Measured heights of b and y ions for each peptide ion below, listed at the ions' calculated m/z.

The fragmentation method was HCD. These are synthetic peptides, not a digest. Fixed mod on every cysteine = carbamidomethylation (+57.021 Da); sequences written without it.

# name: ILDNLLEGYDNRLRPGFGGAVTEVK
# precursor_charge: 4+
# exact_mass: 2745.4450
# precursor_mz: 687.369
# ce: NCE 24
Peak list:
mz[147.113] = 1.4 y1
mz[227.175] = 21.4 b2
mz[246.181] = 5.7 y2
mz[342.202] = 4.3 b3
mz[456.245] = 4.3 b4
mz[534.302] = 4.3 y15 3+
mz[569.329] = 4.3 b5
mz[646.006] = 7.1 y18 3+
mz[689.020] = 14.3 y19 3+
mz[726.715] = 35.7 y20 3+
mz[764.410] = 8.6 y21 3+
mz[765.402] = 2.9 b13 2+
mz[802.424] = 14.3 y22 3+
mz[840.766] = 100.0 y23 3+
mz[878.461] = 28.6 y24 3+

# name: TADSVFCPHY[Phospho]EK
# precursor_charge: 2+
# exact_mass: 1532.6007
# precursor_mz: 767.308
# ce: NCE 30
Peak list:
mz[147.113] = 4.0 y1
mz[173.092] = 23.0 b2
mz[276.155] = 3.0 y2
mz[288.119] = 25.0 b3
mz[375.151] = 19.0 b4
mz[474.219] = 11.0 b5
mz[519.185] = 20.0 y3
mz[530.702] = 12.0 y7 2+
mz[580.236] = 6.0 y8 2+
mz[621.288] = 4.0 b6
mz[623.752] = 15.0 y9 2+
mz[656.244] = 24.0 y4
mz[681.265] = 21.0 y10 2+
mz[716.784] = 9.0 y11 2+
mz[753.297] = 87.0 y5
mz[781.319] = 3.0 b7
mz[913.327] = 41.0 y6
mz[1015.430] = 3.0 b9
mz[1060.396] = 100.0 y7
mz[1159.464] = 17.0 y8
mz[1246.496] = 14.0 y9
mz[1361.523] = 14.0 y10
mz[1387.502] = 3.0 b11

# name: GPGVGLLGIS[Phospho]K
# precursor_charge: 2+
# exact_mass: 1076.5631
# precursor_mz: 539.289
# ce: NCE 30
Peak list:
mz[147.113] = 29.0 y1
mz[155.081] = 78.0 b2
mz[212.103] = 95.0 b3
mz[311.171] = 86.0 b4
mz[368.193] = 10.0 b5
mz[484.217] = 25.0 y4
mz[510.778] = 23.0 y10 2+
mz[594.361] = 10.0 b7
mz[597.301] = 23.0 y5
mz[710.385] = 25.0 y6
mz[767.406] = 100.0 y7
mz[866.475] = 16.0 y8
mz[923.496] = 37.0 y9

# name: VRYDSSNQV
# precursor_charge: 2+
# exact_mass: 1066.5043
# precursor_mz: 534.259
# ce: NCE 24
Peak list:
mz[118.086] = 12.0 y1
mz[246.145] = 21.0 y2
mz[256.177] = 13.0 b2
mz[360.188] = 5.0 y3
mz[411.691] = 48.0 b7 2+
mz[419.240] = 3.0 b3
mz[475.720] = 100.0 b8 2+
mz[534.252] = 70.0 y5
mz[621.299] = 27.0 b5
mz[708.331] = 49.0 b6
mz[822.374] = 84.0 b7
mz[950.433] = 49.0 b8

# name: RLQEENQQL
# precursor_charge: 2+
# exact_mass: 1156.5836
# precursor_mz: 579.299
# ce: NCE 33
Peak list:
mz[132.102] = 15.0 y1
mz[260.160] = 14.0 y2
mz[270.192] = 28.0 b2
mz[328.672] = 9.0 b5 2+
mz[385.693] = 18.0 b6 2+
mz[398.251] = 76.0 b3
mz[449.723] = 27.0 b7 2+
mz[513.752] = 11.0 b8 2+
mz[527.294] = 69.0 b4
mz[656.336] = 98.0 b5
mz[770.379] = 100.0 b6
mz[898.438] = 85.0 b7
mz[1026.496] = 20.0 b8

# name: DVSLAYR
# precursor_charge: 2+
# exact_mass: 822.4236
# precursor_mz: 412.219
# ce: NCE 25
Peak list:
mz[175.119] = 3.0 y1
mz[215.103] = 17.0 b2
mz[302.135] = 4.0 b3
mz[338.182] = 4.0 y2
mz[409.219] = 19.0 y3
mz[522.303] = 12.0 y4
mz[609.336] = 100.0 y5

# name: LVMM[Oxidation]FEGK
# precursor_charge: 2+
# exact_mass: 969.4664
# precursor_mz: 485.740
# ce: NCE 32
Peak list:
mz[147.113] = 6.0 y1
mz[204.134] = 30.0 y2
mz[213.160] = 42.0 b2
mz[333.177] = 16.0 y3
mz[344.200] = 3.0 b3
mz[379.664] = 13.0 y6 2+
mz[429.198] = 3.0 y7 2+
mz[480.245] = 40.0 y4
mz[627.281] = 27.0 y5
mz[758.321] = 100.0 y6
mz[857.390] = 21.0 y7

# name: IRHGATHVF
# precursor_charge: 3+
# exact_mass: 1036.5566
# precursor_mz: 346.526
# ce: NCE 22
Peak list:
mz[166.086] = 29.0 y1
mz[204.129] = 7.0 b3 2+
mz[232.640] = 3.0 b4 2+
mz[265.155] = 10.0 y2
mz[270.192] = 3.0 b2
mz[318.682] = 3.0 b6 2+
mz[387.212] = 100.0 b7 2+
mz[407.251] = 3.0 b3
mz[436.746] = 13.0 b8 2+
mz[462.744] = 6.0 y8 2+
mz[503.261] = 4.0 y4
mz[535.310] = 4.0 b5
mz[631.320] = 4.0 y6
mz[636.358] = 21.0 b6
mz[773.417] = 7.0 b7

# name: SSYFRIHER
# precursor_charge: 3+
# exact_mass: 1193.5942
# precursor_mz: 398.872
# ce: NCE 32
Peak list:
mz[175.071] = 11.0 b2
mz[175.119] = 41.0 y1
mz[221.114] = 2.0 y3 2+
mz[304.162] = 8.0 y2
mz[355.706] = 8.0 y5 2+
mz[429.241] = 64.0 y6 2+
mz[441.220] = 15.0 y3
mz[510.772] = 100.0 y7 2+
mz[554.288] = 96.0 y8 2+
mz[641.304] = 1.0 b5

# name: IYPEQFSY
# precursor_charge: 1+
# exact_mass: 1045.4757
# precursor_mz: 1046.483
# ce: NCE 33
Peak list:
mz[182.081] = 9.0 y1
mz[269.113] = 23.0 y2
mz[277.155] = 23.0 b2
mz[416.182] = 6.0 y3
mz[503.250] = 3.0 b4
mz[544.240] = 24.0 y4
mz[631.309] = 6.0 b5
mz[770.336] = 100.0 y6
mz[778.377] = 11.0 b6
mz[865.409] = 4.0 b7
mz[933.399] = 17.0 y7

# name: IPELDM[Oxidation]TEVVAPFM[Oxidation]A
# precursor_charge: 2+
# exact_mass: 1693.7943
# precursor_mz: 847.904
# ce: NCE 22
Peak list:
mz[237.090] = 15.0 y2
mz[384.159] = 3.0 y3
mz[481.212] = 100.0 y4
mz[552.249] = 34.0 y5
mz[651.317] = 4.0 y6
mz[750.385] = 1.0 y7
mz[945.423] = 3.0 b8
mz[1044.492] = 8.0 b9
mz[1143.560] = 23.0 b10
mz[1214.597] = 54.0 b11
mz[1458.719] = 3.0 b13

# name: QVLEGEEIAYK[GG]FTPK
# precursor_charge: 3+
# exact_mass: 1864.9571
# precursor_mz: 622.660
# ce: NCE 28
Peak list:
mz[147.113] = 7.0 y1
mz[228.134] = 21.0 b2
mz[244.166] = 63.0 y2
mz[341.218] = 6.0 b3
mz[345.213] = 28.0 y3
mz[367.713] = 8.0 y5 2+
mz[449.245] = 36.0 y6 2+
mz[470.261] = 5.0 b4
mz[484.764] = 35.0 y7 2+
mz[492.282] = 33.0 y4
mz[527.282] = 2.0 b5
mz[541.306] = 16.0 y8 2+
mz[605.827] = 7.0 y9 2+
mz[656.325] = 10.0 b6
mz[670.348] = 5.0 y10 2+
mz[698.859] = 43.0 y11 2+
mz[734.420] = 47.0 y5
mz[761.383] = 2.0 b12 2+
mz[763.380] = 33.0 y12 2+
mz[785.368] = 39.0 b7
mz[811.907] = 2.0 b13 2+
mz[819.922] = 36.0 y13 2+
mz[860.433] = 1.0 b14 2+
mz[869.457] = 3.0 y14 2+
mz[897.483] = 91.0 y6
mz[968.520] = 100.0 y7
mz[1081.604] = 17.0 y8
mz[1132.552] = 3.0 b10
mz[1210.647] = 8.0 y9
mz[1396.711] = 5.0 y11